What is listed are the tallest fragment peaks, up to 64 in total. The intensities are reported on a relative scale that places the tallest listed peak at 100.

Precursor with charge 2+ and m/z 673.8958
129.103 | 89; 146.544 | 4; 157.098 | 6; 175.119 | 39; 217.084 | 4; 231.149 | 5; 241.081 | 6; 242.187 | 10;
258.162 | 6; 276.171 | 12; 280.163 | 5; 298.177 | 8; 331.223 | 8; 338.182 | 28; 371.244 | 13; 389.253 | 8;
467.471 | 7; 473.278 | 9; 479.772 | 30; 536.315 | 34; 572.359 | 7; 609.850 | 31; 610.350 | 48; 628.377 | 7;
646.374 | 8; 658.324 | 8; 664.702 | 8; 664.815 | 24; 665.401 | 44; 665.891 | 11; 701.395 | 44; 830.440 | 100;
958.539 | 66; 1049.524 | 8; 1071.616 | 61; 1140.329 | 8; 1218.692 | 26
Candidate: KFLKEEVNIAR
ID confidence: 99%
Modifications: none | Calculated monoisotopic mass: 1345.7718 Da | Mass error: +3.9 ppm | Matched intensity: 60% | From protein: Neuronal-specific septin-3 (SEPTIN3, Q9UH03) | Protein positions: 152-162 | Taxon: Homo sapiens | Residues whose order the peaks leave open: N8-A10
Marked peaks:
129.103 | 89 <?>; 146.544 | 4 <?>; 157.098 | 6 <?>; 175.119 | 39 <y1>; 217.084 | 4 <?>; 231.149 | 5 <?>; 241.081 | 6 <?>; 242.187 | 10 <int LK>;
258.162 | 6 <b2-H2O>; 276.171 | 12 <b2>; 280.163 | 5 <?>; 298.177 | 8 <?>; 331.223 | 8 <?>; 338.182 | 28 <?>; 371.244 | 13 <b3-H2O>; 389.253 | 8 <b3>;
467.471 | 7 <?>; 473.278 | 9 <y4>; 479.772 | 30 <y8^2+>; 536.315 | 34 <y9^2+>; 572.359 | 7 <y5>; 609.850 | 31 <y10^2+>; 610.350 | 48 <?>; 628.377 | 7 <b5-H2O>;
646.374 | 8 <?>; 658.324 | 8 <?>; 664.702 | 8 <?>; 664.815 | 24 <?>; 665.401 | 44 <?>; 665.891 | 11 <?>; 701.395 | 44 <y6>; 830.440 | 100 <y7>;
958.539 | 66 <y8>; 1049.524 | 8 <?>; 1071.616 | 61 <y9>; 1140.329 | 8 <?>; 1218.692 | 26 <y10>

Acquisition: Source organism: Homo sapiens. The spectra were recorded with HCD fragmentation.